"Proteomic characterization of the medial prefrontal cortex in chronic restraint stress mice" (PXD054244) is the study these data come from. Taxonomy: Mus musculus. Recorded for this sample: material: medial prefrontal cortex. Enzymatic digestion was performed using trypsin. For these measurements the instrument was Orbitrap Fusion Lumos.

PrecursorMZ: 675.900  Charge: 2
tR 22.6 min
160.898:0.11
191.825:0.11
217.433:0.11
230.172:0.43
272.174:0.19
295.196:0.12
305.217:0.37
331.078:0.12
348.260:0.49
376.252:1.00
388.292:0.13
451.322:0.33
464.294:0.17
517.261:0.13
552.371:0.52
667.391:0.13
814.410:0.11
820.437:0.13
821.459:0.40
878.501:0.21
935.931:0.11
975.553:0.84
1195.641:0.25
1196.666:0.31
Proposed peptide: (tmtpro)-APGPGDTK(tmtpro)
Chance of being right: 99%
Alternative assignments: nothing close
Modifications: a TMTpro tag on the N-terminus and a TMTpro tag on K8 | Theoretical neutral mass: 1349.7800 Da | Intensity explained: 63% | Cleavages seen: 6 of 7 | Protein match: Neurensin-1 (Nrsn1, P97799) | Protein positions: 172-179 | Stretches of unproven order: P4-G5
Annotated peaks: 451.322: y1 +K(tmtpro), 552.371: y2 +T, 667.391: y3 +D, 821.459: y5 +PG, 878.501: y6 +G, 975.553: y7 +P, 376.252: b1 +(tmtpro)-A, 348.260: a1, 305.217: tag ion